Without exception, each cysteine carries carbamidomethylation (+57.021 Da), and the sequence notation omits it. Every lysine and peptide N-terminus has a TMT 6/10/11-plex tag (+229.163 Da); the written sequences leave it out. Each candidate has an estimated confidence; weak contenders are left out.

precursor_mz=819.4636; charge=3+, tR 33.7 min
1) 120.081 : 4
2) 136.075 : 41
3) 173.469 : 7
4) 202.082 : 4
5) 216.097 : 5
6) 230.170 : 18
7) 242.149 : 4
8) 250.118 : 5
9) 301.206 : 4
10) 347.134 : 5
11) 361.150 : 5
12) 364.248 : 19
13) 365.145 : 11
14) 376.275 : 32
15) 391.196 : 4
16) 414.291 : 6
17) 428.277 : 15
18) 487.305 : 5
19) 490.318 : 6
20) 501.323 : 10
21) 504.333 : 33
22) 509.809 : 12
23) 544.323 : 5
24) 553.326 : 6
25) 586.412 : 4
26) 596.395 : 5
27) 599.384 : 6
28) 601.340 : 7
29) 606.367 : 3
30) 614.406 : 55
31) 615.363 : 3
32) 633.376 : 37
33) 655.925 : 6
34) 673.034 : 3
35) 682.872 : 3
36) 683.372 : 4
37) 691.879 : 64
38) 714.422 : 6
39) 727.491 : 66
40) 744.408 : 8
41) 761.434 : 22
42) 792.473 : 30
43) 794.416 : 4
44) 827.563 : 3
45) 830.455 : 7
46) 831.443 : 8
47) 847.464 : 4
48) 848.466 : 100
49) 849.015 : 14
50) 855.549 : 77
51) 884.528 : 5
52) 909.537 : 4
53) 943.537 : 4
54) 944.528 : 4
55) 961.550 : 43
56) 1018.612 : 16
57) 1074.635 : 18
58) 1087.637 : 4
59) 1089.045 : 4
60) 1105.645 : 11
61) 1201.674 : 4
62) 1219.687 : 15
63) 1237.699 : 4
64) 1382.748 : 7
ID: AISLIQYSNYLISQEQK
Match probability: 99%
Molecular formula: C106[13C]8H184N24[15N]2O33; Theoretical neutral mass: 2455.3728 Da; Backbone bonds with an ion: 16 of 16; From protein: Glucoamylase (CTHT_0020730, G0S3E5); Species: Chaetomium thermophilum; Precursor neutral mass: 2455.369 Da; Order not fixed by the main ion series: none
Explained peaks: 136.075: immonium Y, 202.082: internal SN, 216.097: internal SQ, 230.170: whole tag, 242.149: internal IQ, 301.206: b1, 347.134: internal YSN-H2O, 365.145: internal YSN, 376.275: y1, 391.196: internal NYL, 414.291: b2, 487.305: y2-NH3, 501.323: b3, 504.333: y2, 586.412: a4, 596.395: b4-H2O, 614.406: b4, 615.363: y3-H2O, 633.376: y3, 727.491: b5, 744.408: y4-NH3, 761.434: y4, 830.455: y5-H2O, 831.443: y5-NH3, 848.466: y5, 855.549: b6, 943.537: y6-H2O, 944.528: y6-NH3, 961.550: y6, 1018.612: b7, 1074.635: y7, 1087.637: b8-H2O, 1105.645: b8, 1201.674: b9-H2O, 1219.687: b9, 1237.699: y8, 1382.748: b10

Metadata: Sample source (organism): Thermochaetoides thermophila. Mycelium ground in liquid nitrogen, phenol extraction, trypsin digestion, TMT-10plex labelling, high-pH reversed-phase fractionation; HILIC glycopeptide enrichment with PNGase F deglycosylation; nanoLC-MS/MS data-dependent acquisition on Orbitrap. Recorded for this sample: strain: CGMCC 3.17990; material: mycelium; medium: CCM medium; time: 3 days growth; temperature: 30, 50 and 55 °C mixed in one TMT set; fraction: 6. Proteins were digested with trypsin. MS/MS on Q Exactive Plus, fragmentation by HCD.